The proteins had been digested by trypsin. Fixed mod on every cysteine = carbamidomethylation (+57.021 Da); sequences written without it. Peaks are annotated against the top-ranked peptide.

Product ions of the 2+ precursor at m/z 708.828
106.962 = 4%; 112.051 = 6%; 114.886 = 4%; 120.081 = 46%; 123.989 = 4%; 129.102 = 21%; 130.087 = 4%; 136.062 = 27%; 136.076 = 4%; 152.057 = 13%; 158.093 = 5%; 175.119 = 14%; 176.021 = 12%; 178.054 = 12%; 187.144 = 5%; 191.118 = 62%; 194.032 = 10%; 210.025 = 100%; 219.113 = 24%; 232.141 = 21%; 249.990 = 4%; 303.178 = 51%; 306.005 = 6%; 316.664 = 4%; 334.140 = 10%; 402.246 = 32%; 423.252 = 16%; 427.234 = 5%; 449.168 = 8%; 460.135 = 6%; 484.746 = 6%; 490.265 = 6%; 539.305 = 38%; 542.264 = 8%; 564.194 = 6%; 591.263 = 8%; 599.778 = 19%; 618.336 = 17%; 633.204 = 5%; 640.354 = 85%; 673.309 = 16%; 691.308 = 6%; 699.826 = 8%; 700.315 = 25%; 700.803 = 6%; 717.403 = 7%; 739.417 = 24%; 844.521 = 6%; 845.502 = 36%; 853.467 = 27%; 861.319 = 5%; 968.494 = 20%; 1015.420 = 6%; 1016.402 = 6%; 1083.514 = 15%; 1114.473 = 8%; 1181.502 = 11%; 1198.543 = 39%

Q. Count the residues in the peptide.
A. 13 amino acid residues.

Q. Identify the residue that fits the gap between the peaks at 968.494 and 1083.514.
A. Taking the difference yields 115.020, in agreement with aspartate (D), residue mass 115.027.

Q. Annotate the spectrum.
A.
120.081 immonium F
158.093 y1-NH3
175.119 y1
191.118 a2
219.113 b2
232.141 y2
303.178 y3
334.140 b3
402.246 y4
427.234 y8^2
449.168 b4
460.135 int. DDDN
484.746 y9^2
539.305 y5
542.264 y10^2
564.194 b5
591.263 y11-NH3^2
599.778 y11^2
640.354 y6
673.309 y12^2
699.826 p-H2O^2
700.315 p-NH3^2
739.417 y7
853.467 y8
861.319 b8-NH3
968.494 y9
1015.420 b9
1083.514 y10
1114.473 b10
1198.543 y11

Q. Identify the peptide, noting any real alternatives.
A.
1. AFDDDNVTHVAGR (confidence 99%)

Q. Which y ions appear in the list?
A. y1, y2, y3, y4, y5, y6, y7, y8, y9, y10, y11 and y12.

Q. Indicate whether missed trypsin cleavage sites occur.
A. No site was missed.

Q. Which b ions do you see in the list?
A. b2, b3, b4, b5, b9 and b10.

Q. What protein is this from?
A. Ribosome-binding ATPase YchF (ychF, A0A380EEK2), residues 106 to 118; number of other genes with the same peptide: 2.